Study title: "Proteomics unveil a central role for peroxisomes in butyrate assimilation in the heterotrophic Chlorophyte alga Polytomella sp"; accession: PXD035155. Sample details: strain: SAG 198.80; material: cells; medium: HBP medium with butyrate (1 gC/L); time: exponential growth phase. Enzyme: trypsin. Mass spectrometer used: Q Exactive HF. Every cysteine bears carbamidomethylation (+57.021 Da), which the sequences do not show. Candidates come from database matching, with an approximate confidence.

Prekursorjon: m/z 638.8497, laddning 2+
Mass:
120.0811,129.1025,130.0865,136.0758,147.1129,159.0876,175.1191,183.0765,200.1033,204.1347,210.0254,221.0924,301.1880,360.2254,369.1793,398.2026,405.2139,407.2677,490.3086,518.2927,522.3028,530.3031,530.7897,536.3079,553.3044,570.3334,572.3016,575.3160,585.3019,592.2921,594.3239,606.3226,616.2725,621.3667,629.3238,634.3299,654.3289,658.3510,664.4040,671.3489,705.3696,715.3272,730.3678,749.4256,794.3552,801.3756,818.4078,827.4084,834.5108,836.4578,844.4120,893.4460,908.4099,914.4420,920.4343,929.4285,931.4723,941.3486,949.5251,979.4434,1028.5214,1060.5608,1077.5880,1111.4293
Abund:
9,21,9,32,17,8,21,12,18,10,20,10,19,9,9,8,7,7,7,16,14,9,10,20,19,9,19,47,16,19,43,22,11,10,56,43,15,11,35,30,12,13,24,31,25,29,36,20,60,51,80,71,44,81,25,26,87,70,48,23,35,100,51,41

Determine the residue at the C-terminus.
K (lysine).

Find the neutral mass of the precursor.
It comes to 1275.685 Da, via (m/z − 1.00728) × 2.

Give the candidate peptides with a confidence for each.
AQQDGIKEFIK
Confidence in the match: 99%

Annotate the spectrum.
120.0811 (immonium F), 129.1025 (y1-18), 130.0865 (y1-17), 147.1129 (y1), 183.0765 (b2-17), 200.1033 (b2), 405.2139 (int. KEF), 407.2677 (y3), 518.2927 (y4-18), 530.7897 (y9-17(2+)), 536.3079 (y4), 594.3239 (y10-18(2+)), 664.4040 (y5), 834.5108 (y7), 1060.5608 (y9-17), 1077.5880 (y9)

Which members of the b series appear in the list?
b2.

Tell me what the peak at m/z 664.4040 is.
That's y5 at m/z 664.4040, in other words the last 5 residues (KEFIK), charge 1+.